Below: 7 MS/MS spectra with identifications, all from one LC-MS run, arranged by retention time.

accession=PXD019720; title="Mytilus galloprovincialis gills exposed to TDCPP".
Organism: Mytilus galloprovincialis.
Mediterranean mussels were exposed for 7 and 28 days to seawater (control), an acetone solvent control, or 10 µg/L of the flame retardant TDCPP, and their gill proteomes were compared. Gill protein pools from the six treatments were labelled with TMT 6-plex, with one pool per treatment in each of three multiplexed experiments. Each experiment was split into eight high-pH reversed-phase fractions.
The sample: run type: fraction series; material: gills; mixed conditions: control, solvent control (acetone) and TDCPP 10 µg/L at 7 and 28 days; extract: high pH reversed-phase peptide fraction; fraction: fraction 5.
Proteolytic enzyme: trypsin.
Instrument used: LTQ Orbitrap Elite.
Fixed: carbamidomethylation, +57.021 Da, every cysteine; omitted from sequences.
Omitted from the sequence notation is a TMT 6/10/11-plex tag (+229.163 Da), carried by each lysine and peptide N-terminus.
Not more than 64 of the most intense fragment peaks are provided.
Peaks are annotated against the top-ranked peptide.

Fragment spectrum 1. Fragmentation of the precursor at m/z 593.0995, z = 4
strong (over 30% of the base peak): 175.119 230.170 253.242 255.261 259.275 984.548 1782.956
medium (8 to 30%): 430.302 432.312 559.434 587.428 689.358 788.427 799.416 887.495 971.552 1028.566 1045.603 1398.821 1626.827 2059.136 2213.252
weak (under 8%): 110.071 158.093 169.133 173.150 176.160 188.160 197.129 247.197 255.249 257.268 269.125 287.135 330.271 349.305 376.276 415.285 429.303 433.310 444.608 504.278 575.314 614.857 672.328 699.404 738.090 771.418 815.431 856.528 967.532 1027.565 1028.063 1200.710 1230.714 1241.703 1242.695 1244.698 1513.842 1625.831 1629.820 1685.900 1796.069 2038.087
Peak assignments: y1+ at 175.119, y4+ at 504.278, y5+ at 575.314, y6+ at 689.358, y7+ at 788.427, y8+ at 887.495, y9+ at 984.548, y11+ at 1398.821, y12+ at 1513.842, y14+ at 1685.900, y15+ at 1782.956, b1+ at 587.428, b4+ at 856.528, b5+ at 971.552, y1-NH3+ at 158.093, y2-NH3+ at 287.135, y6-NH3+ at 672.328, a1+ at 559.434, int. PGDDGK at 799.416, whole tag at 230.170
Call: KPGDDGKPVVNATVER
Confidence: 0.99
Theoretical neutral mass: 2368.3683 Da
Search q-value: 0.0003
Residues the ladder does not order: G3-D4, G6-K7, T13-E15

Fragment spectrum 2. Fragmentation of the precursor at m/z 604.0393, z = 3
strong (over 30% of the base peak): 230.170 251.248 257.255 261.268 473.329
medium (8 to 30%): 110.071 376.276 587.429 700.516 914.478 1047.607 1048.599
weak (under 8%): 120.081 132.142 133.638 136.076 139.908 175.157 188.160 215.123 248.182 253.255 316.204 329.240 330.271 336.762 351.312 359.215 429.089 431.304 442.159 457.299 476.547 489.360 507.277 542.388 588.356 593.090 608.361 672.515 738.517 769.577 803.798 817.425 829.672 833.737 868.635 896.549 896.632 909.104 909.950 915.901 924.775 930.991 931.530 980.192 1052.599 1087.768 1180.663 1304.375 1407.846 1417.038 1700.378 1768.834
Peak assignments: y1+ at 376.276, y2+ at 473.329, y3+ at 588.356, y5+ at 817.425, y6+ at 914.478, y7++ at 507.277, b1+ at 587.429, b2+ at 700.516, b4+ at 896.632, a2+ at 672.515, a3+ at 769.577, a4+ at 868.635, int. PNDD at 442.159, whole tag at 230.170
Call: KLPVPNDDPK
Confidence: 0.99
Theoretical neutral mass: 1809.0969 Da
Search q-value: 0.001
Residues the ladder does not order: N6-D7

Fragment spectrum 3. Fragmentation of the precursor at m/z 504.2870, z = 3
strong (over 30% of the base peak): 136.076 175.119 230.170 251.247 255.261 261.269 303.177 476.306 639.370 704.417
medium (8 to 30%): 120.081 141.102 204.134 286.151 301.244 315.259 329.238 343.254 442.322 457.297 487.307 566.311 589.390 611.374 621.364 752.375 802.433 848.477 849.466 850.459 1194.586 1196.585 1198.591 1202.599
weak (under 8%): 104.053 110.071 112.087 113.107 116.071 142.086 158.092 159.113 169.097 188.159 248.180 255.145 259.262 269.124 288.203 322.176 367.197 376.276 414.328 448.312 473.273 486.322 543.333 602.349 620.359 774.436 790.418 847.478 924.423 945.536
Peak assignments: y1+ at 175.119, y2+ at 288.203, y4+ at 566.311, y6+ at 752.375, y8+ at 924.423, b5+ at 945.536, b5++ at 473.273, y1-NH3+ at 158.092, immonium M at 104.053, immonium R-NH3 at 112.087, immonium F at 120.081, whole tag at 230.170
Call: KGDADFMIR
Confidence: 0.90
Theoretical neutral mass: 1509.8379 Da
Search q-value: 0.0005
Residues the ladder does not order: G2-D3, A4-D5, F6-M7

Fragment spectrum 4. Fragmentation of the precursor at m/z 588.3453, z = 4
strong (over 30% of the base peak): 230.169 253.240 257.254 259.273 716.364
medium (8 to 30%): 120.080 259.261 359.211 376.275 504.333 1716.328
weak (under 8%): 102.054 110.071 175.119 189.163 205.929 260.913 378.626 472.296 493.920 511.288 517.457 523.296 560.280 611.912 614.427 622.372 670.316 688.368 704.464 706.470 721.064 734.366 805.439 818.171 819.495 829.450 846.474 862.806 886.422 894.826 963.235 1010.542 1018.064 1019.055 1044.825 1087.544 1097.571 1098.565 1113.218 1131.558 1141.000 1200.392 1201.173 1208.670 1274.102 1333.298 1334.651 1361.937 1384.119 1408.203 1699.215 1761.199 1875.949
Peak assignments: y1+ at 376.275, y2+ at 504.333, b1+ at 359.211, b2+ at 472.296, b4+ at 716.364, b5+ at 829.450, b7-NH3+ at 1097.571, a4+ at 688.368, immonium E at 102.054, immonium F at 120.080, whole tag at 230.169
Call: ELDELRELFDKQK
Confidence: 0.90
Theoretical neutral mass: 2349.3512 Da
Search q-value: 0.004
Residues the ladder does not order: D3-E4, R6-K11

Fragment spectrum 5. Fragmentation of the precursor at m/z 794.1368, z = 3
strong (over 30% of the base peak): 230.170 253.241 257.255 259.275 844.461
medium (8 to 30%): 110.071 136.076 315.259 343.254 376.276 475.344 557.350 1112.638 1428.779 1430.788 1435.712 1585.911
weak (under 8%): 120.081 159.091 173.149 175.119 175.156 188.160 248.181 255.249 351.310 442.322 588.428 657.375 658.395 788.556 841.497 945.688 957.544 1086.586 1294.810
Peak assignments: y1+ at 376.276, y2+ at 475.344, y3+ at 588.428, y4+ at 945.688, y7+ at 1294.810, b1+ at 343.254, b2+ at 442.322, b3+ at 557.350, b4+ at 658.395, b6+ at 844.461, b7+ at 957.544, b8+ at 1086.586, b11+ at 1435.712, a1+ at 315.259, immonium Y at 136.076, whole tag at 230.170
Call: LVDTADLEAYDKLVK
Confidence: 0.99
Theoretical neutral mass: 2379.3870 Da
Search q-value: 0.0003
Residues the ladder does not order: A5-D6, A9-D11

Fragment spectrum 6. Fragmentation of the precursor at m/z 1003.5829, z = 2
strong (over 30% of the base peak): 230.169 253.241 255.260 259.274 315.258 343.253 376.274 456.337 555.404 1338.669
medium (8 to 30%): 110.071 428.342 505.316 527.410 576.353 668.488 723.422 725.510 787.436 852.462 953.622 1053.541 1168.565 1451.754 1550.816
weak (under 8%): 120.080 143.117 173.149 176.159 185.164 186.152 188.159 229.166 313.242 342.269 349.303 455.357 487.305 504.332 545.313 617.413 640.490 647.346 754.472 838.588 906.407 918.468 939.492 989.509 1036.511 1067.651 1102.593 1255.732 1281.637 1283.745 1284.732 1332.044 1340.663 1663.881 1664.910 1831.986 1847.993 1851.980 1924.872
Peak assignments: y1+ at 376.274, y2+ at 505.316, y3+ at 576.353, y4+ at 723.422, y5+ at 852.462, y6+ at 939.492, y7+ at 1053.541, y8+ at 1168.565, y9+ at 1281.637, y10+ at 1338.669, y11+ at 1451.754, y12+ at 1550.816, b1+ at 343.253, b2+ at 456.337, b3+ at 555.404, b4+ at 668.488, b5+ at 725.510, b6+ at 838.588, b7+ at 953.622, b10+ at 1283.745, y2-H2O+ at 487.305, y7-NH3+ at 1036.511, a1+ at 315.258, a2+ at 428.342, a3+ at 527.410, a4+ at 640.490, immonium F at 120.080, whole tag at 230.169
Call: IIVIGIDNSEFAEK
Confidence: 0.99
Theoretical neutral mass: 2005.1501 Da
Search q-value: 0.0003
Residues the ladder does not order: none

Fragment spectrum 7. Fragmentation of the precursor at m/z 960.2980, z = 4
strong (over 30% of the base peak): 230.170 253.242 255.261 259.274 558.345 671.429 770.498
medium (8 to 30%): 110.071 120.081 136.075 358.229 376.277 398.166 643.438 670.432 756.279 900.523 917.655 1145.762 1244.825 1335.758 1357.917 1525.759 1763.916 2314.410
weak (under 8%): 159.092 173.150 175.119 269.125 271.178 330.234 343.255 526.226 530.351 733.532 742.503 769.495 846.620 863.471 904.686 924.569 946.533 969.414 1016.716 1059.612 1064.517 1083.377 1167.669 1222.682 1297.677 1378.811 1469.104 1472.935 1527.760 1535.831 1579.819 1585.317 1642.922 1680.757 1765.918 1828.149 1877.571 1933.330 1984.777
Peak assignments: y1+ at 376.277, y2+ at 733.532, y3+ at 846.620, y4+ at 917.655, y5+ at 1016.716, y6+ at 1145.762, y7+ at 1244.825, y8+ at 1357.917, y9+ at 1472.935, b1+ at 358.229, b3+ at 558.345, b4+ at 671.429, b5+ at 770.498, b7+ at 924.569, b9+ at 1167.669, b12+ at 1525.759, b20++ at 1297.677, a1+ at 330.234, a3+ at 530.351, a4+ at 643.438, a5+ at 742.503, int. PGN at 269.125, int. PGNE at 398.166, int. PGNEQ at 526.226, whole tag at 230.170
Call: QSLIVPGNEQDDPDDGVKDLVEVALKK
Confidence: 0.99
Theoretical neutral mass: 3837.1547 Da
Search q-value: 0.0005
Residues the ladder does not order: S2-L3, P6-G7, N8-E9, Q10-D12, P13-K18